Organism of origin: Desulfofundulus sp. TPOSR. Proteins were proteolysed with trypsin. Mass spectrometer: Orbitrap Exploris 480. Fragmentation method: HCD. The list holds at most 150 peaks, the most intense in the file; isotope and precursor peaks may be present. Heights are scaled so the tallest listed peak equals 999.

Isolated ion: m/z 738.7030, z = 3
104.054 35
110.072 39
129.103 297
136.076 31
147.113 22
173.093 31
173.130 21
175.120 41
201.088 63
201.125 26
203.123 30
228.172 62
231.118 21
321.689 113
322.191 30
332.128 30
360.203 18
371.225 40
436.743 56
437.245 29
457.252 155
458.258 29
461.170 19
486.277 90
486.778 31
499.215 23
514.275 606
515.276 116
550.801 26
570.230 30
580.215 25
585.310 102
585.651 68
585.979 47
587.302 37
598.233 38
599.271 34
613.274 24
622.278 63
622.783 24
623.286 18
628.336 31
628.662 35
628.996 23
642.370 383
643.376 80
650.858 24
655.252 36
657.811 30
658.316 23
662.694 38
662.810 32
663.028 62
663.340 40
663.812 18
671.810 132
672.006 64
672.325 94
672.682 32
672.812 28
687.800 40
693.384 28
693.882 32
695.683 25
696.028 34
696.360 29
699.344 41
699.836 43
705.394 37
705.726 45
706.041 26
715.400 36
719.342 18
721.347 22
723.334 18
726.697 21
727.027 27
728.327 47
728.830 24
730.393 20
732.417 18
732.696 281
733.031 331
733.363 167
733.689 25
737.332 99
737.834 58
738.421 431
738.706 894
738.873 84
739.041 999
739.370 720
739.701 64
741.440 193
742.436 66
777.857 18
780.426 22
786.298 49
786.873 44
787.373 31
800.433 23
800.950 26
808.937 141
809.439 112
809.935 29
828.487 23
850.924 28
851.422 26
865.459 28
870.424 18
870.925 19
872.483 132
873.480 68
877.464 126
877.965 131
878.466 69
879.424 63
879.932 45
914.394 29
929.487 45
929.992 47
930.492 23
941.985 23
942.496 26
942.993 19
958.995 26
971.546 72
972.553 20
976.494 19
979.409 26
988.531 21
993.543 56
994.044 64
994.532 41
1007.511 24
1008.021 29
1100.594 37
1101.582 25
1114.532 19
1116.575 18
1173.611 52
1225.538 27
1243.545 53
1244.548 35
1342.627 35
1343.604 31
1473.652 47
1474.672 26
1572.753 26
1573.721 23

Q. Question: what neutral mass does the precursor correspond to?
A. 2213.087 Da = 3 × (m/z − 1.00728).

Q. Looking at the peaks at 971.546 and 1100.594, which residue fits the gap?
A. Difference 129.048, in line with glutamate (E) (residue mass 129.043).

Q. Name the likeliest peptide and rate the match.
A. EAMEHGMKTVEVMVKGPGAGR, very strong, 99%

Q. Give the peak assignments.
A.
104.054: imm. M
110.072: imm. H
173.093: a2
173.130: int TV-CO
175.120: y1
201.088: b2
201.125: int TV
203.123: int VM-CO
228.172: int VK
231.118: int VM
321.689: y7²⁺
322.191: y7²⁺ isotope
332.128: b3
360.203: y4
371.225: y8²⁺
436.743: y9²⁺
437.245: y9²⁺ isotope
457.252: y5
458.258: y5 isotope
461.170: b4
486.277: y10²⁺
486.778: y10²⁺ isotope
499.215: b9-H2O²⁺
514.275: y6
515.276: y6 isotope
550.801: y11²⁺
580.215: b5-H2O
598.233: b5
613.274: b11-H2O²⁺
622.278: b11²⁺
622.783: b11²⁺ isotope
623.286: b11²⁺ 2nd isotope
642.370: y7
643.376: y7 isotope
650.858: y13²⁺
655.252: b6
662.810: b12-H2O²⁺
671.810: b12²⁺
672.006: y19³⁺
695.683: y20³⁺
728.327: b13-H2O²⁺
728.830: b13-H2O²⁺ isotope
732.696: precursor-H2O³⁺
733.031: precursor-H2O³⁺ isotope
733.363: precursor-H2O³⁺ 2nd isotope
738.706: precursor³⁺
739.041: precursor³⁺ isotope
739.370: precursor³⁺ 2nd isotope
739.701: precursor³⁺ 3rd isotope
741.440: y8
742.436: y8 isotope
777.857: b14-H2O²⁺
780.426: y15²⁺
786.298: b7
786.873: b14²⁺
787.373: b14²⁺ isotope
800.433: y16-NH3²⁺
808.937: y16²⁺
809.439: y16²⁺ isotope
809.935: y16²⁺ 2nd isotope
850.924: b15²⁺
851.422: b15²⁺ isotope
870.424: b16-H2O²⁺
870.925: b16-H2O²⁺ isotope
872.483: y9
873.480: y9 isotope
877.464: y17²⁺
877.965: y17²⁺ isotope
878.466: y17²⁺ 2nd isotope
879.424: b16²⁺
879.932: b16²⁺ isotope
914.394: b8
941.985: y18²⁺
971.546: y10
972.553: y10 isotope
1007.511: y19²⁺
1008.021: y19²⁺ isotope
1100.594: y11
1225.538: b11-H2O
1243.545: b11
1244.548: b11 isotope
1342.627: b12
1473.652: b13
1572.753: b14